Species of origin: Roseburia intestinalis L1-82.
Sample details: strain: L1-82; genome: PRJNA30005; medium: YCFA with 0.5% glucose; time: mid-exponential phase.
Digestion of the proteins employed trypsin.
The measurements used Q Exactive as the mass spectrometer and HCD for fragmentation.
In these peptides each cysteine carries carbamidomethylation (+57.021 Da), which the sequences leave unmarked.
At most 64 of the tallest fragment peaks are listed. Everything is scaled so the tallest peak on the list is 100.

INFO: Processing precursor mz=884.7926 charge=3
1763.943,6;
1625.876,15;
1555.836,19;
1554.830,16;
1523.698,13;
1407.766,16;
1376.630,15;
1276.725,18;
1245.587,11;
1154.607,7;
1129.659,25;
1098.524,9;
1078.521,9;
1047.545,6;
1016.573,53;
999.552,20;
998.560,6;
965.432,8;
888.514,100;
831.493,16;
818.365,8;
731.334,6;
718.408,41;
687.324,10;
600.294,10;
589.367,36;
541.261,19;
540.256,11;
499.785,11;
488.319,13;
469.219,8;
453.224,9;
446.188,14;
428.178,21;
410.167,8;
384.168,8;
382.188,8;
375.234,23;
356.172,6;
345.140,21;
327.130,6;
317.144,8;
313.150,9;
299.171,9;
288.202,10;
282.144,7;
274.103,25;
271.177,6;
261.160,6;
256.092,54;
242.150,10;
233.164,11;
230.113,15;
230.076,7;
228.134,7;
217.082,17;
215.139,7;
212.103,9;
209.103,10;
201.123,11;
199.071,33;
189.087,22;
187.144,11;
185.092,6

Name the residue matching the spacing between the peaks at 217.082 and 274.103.
gap=57.021; residue=glycine (G); residue mass=57.021

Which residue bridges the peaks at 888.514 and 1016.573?
Subtraction gives 128.059, which matches the residue mass of glutamine (Q) (128.059).

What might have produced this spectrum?
DTGATISPFHAFMFLQGLETLSLR
Est. probability: 0.99

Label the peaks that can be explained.
185.09 is int(SP), 187.14 is int(TI-CO), 189.09 is a2, 199.07 is b2-H2O, 201.12 is int(IS), 209.10 is int(HA), 212.10 is int(TGA-H2O), 215.14 is int(TI), 217.08 is b2, 230.11 is int(TGA), 233.16 is int(FL-CO), 242.15 is int(LQ), 256.09 is b3-H2O, 261.16 is int(FL), 271.18 is y2-NH3, 274.10 is b3, 288.20 is y2, 299.17 is int(LQG), 317.14 is a4, 327.13 is b4-H2O, 345.14 is b4, 356.17 is int(FHA), 375.23 is y3, 382.19 is int(PFH), 428.18 is b5-H2O, 446.19 is b5, 453.22 is int(PFHA), 469.22 is int(SPFH), 488.32 is y4, 499.79 is y9-H2O^2, 541.26 is b6-H2O, 589.37 is y5, 600.29 is int(PFHAF), 718.41 is y6, 731.33 is int(PFHAFM), 831.49 is y7, 888.51 is y8, 998.56 is y9-H2O, 999.55 is y9-NH3, 1016.57 is y9, 1047.55 is y18^2, 1098.52 is b11, 1129.66 is y10, 1154.61 is y20^2, 1245.59 is b12, 1276.73 is y11, 1376.63 is b13, 1407.77 is y12, 1523.70 is b14, 1554.83 is y13, 1555.84 is y13 iso1, 1625.88 is y14

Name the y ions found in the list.
y2, y3, y4, y5, y6, y7, y8, y9, y10, y11, y12, y13, y14, y18 and y20.

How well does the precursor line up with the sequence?
Calculated m/z 884.7879 implies an error of +5.4 ppm.

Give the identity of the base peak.
The peak at m/z 888.514 is assigned to y8, which represents the last 8 residues (GLETLSLR), charge 1+.

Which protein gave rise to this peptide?
L-methionine gamma-lyase (mgl_2, C7GAZ7), residues 277 to 300.